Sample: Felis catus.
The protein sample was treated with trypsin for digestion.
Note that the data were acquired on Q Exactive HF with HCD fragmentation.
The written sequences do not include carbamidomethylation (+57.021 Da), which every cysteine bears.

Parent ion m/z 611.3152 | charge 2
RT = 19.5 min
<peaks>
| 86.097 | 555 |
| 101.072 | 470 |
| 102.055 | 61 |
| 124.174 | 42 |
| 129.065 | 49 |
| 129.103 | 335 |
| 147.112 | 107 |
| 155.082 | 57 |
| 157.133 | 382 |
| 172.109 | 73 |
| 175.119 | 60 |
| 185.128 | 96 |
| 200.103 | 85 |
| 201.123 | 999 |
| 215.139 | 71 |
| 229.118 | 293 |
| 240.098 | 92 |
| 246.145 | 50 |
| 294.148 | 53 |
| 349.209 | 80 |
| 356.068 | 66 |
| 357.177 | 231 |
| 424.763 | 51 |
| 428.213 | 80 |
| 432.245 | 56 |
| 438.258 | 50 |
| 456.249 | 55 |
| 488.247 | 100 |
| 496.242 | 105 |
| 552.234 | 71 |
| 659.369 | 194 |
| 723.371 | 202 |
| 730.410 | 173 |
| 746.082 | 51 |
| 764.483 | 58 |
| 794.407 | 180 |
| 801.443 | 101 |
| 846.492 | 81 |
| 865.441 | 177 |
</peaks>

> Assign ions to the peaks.
  147.112 y1
  349.209 y3
  496.242 y4
  723.371 y7
  794.407 y8
  865.441 y9
  229.118 b2
  357.177 b3
  428.213 b4
  129.103 y1-H2O
  432.245 y4-CH4SO
  659.369 y7-CH4SO
  730.410 y8-CH4SO
  801.443 y9-CH4SO
  488.247 y10-H2O 2+
  201.123 a2
  129.065 AG internal
  172.109 QA-CO internal
  200.103 QA internal
  86.097 Imm-L/I
  101.072 Imm-Q

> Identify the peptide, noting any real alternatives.
#1 DIQAAGGIM[+15.9949]TTK (very high, 99%)